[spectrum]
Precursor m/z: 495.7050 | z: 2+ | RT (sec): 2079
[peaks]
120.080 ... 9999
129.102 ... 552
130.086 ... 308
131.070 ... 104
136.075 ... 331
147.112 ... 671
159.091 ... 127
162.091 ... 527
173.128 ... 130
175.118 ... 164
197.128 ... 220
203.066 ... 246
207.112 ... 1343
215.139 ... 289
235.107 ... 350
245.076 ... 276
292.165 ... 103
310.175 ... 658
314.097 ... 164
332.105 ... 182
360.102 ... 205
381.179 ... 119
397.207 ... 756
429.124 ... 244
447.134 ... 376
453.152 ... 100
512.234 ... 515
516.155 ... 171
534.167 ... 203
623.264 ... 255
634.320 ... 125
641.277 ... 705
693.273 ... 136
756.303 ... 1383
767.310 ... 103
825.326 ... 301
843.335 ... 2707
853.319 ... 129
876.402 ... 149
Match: FSDEDSYK
Match confidence: confident
Runners-up: none in contention
PTMs: none; Elemental formula: C43H59N9O18; Calculated monoisotopic mass: 989.3978 Da; Error: -2.4 ppm; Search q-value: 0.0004; Source protein: Acetyl-coenzyme A carboxylase carboxyl transferase subunit beta, chloroplastic (accD, P12217); Neutral mass: 989.395 Da; Order not fixed by the main ion series: none
Fragment assignments: 147.112 (y(1)) | 310.175 (y(2)) | 397.207 (y(3)) | 512.234 (y(4)) | 641.277 (y(5)) | 756.303 (y(6)) | 843.335 (y(7)) | 235.107 (b(2)) | 129.102 (y(1)-H2O) | 130.086 (y(1)-NH3) | 292.165 (y(2)-H2O) | 623.264 (y(5)-H2O) | 825.326 (y(7)-H2O) | 207.112 (a(2)) | 203.066 (int SD) | 245.076 (int DE) | 314.097 (int SDE-H2O) | 332.105 (int SDE) | 360.102 (int DED) | 447.134 (int SDED) | 120.080 (imm F) | 136.075 (imm Y)

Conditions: Sample origin: Marchantia polymorpha. Proteolysis was carried out with trypsin. Instrument and fragmentation method: Orbitrap Exploris 480, HCD.